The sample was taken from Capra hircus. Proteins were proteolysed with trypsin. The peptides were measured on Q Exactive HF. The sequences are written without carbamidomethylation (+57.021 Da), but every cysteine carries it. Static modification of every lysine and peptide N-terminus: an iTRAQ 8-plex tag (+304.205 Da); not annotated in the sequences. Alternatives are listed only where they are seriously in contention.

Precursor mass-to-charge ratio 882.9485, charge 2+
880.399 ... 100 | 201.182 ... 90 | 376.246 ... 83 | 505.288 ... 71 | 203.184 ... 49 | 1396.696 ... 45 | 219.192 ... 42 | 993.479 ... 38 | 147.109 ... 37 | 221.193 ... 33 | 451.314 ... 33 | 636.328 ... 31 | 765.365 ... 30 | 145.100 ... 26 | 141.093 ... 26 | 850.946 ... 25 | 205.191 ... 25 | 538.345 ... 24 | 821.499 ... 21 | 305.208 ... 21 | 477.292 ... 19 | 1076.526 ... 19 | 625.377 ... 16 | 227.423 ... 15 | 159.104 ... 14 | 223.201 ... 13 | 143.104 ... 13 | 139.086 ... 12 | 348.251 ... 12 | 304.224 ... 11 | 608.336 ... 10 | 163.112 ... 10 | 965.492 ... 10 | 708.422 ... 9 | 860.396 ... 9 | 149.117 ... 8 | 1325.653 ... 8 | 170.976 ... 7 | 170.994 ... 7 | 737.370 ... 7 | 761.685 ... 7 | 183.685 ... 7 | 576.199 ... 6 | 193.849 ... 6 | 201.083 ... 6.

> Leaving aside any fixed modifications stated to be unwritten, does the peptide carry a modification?
Yes, specifically oxidation on M7.

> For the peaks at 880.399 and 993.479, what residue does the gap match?
Between the peaks lies a gap of 113.080, matching leucine or isoleucine (L/I), for which the residue mass is 113.084.

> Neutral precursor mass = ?
It comes to 1763.882 Da, via (m/z − 1.00728) × 2.

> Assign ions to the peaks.
* 451.314 = y1 +K
* 538.345 = y2 +S
* 625.377 = y3 +S
* 376.246 = b1 +A
* 505.288 = b2 +E
* 636.328 = b3 +M
* 765.365 = b4 +E
* 880.399 = b5 +D
* 993.479 = b6 +L
* 821.499 = y5-CH4SO
* 1325.653 = y9-CH4SO
* 348.251 = a1
* 477.292 = a2
* 608.336 = a3
* 737.370 = a4
* 850.946 = p-CH4SO(2+)
* 305.208 = tag ion

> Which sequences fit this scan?
AEMEDLM[Oxidation]SSK - 0.99

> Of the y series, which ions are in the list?
y1, y2 and y3.

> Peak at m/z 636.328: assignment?
The ion b3 accounts for m/z 636.328: the first 3 residues (AEM), charge 1+.

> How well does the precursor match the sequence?
Error in ppm: -4.0 (calculated m/z 882.9520).

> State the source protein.
Myosin-9 (A0A8C2N6Z5), residues 1591 to 1600 (shared; other genes: 6).